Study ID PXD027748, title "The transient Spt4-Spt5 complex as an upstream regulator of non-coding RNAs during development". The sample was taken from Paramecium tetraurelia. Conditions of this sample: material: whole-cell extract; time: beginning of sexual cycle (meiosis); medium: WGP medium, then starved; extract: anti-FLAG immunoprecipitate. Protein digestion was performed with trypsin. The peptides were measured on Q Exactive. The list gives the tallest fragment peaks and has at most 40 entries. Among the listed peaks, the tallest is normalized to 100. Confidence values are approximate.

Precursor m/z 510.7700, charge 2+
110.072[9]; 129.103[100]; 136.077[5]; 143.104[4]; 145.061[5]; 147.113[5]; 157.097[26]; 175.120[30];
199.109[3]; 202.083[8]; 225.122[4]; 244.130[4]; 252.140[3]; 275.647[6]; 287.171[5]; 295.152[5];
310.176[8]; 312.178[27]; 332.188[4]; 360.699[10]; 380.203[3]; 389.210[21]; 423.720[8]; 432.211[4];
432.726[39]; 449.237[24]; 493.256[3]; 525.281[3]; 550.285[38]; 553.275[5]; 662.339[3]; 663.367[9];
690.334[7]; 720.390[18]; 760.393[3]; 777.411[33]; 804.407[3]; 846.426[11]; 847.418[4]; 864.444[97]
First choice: GVSGGLTHHR
Assignment confidence: 99%
Calculated monoisotopic mass: 1019.5261 Da
Error: -0.6 ppm
Intensity explained: 88%
Cleavages seen: 8 of 9
Measured neutral mass: 1019.525 Da
Identified fragments: 110.07 immonium H, 129.10 a2, 145.06 int(SG), 157.10 b2, 175.12 y1, 202.08 int(SGG), 244.13 b3, 295.15 y2-NH3, 312.18 y2, 332.19 y5(2+), 360.70 y6(2+), 380.20 y7-H2O(2+), 389.21 y7(2+), 432.21 y3-NH3, 432.73 y8(2+), 449.24 y3, 550.29 y4, 663.37 y5, 720.39 y6, 760.39 y7-NH3, 777.41 y7, 846.43 b9, 847.42 y8-NH3, 864.44 y8